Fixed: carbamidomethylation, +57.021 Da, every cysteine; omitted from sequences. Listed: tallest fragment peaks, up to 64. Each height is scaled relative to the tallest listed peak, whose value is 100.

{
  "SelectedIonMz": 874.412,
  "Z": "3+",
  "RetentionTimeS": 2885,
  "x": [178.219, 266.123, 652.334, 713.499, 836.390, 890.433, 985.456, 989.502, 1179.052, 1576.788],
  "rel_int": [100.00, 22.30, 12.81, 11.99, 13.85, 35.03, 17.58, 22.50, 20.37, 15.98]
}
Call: HQGVMVGMGQK[+114.0429]DSYVGDEAQSKR
ID confidence: 0.60
Also possible: -
Neutral mass: 2620.214 Da
Identified fragments: 266.123: b(2); 890.433: y(8); 985.456: y(17)^2+; 989.502: y(9)

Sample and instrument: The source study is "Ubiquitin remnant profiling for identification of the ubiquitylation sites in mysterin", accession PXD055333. Sample source (organism): Homo sapiens. Proteins were subjected to digestion with trypsin. Instrument used: Orbitrap Fusion Lumos. Fragmentation used: HCD.